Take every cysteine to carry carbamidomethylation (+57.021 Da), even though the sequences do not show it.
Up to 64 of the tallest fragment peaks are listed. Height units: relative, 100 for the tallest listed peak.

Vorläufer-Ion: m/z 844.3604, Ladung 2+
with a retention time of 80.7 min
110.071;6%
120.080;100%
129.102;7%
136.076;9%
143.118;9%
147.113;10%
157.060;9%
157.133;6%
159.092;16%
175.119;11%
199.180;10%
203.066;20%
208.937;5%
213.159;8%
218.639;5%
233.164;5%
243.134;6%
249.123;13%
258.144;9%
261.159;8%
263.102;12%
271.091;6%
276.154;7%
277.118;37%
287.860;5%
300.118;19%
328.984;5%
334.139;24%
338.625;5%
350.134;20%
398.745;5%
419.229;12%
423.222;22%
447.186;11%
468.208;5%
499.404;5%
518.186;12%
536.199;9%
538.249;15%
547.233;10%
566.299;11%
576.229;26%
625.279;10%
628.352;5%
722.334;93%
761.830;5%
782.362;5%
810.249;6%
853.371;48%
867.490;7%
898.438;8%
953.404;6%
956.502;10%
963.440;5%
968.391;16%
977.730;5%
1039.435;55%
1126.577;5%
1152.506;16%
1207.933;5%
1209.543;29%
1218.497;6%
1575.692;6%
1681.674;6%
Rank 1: SDFEGIADMPSDFEK (high)
Elemental formula: C73H106N16O28S
Precursor error: -1.2 ppm
Matched intensity: 68%
Protein match: 5'-3' exoribonuclease 2 (XRN2, Q9H0D6)
Protein positions: 573-587
Organism: Homo sapiens
Residues the ladder does not order: S1-D2
Assignments: 120.080: Imm-F, 129.102: y1-H2O, 147.113: y1, 203.066: b2, 249.123: internal FE-CO, 258.144: y2-H2O, 263.102: internal DF, 276.154: y2, 277.118: internal FE, 300.118: internal PSD, 334.139: internal FEG, 350.134: b3, 423.222: y3, 447.186: internal PSDF, 518.186: b5-H2O, 536.199: b5, 538.249: y4, 576.229: internal PSDFE, 625.279: y5, 722.334: y6, 853.371: y7, 968.391: y8, 1039.435: y9, 1209.543: y11

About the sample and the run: Species: Homo sapiens. The sample: clinical group: histologically normal; time: adult; material: B cells; extract: basic reversed-phase peptide fractionation; method: basic reversed-phase fractionation, LTQ Orbitrap Elite; fraction: 23. How were the ions fragmented? By HCD.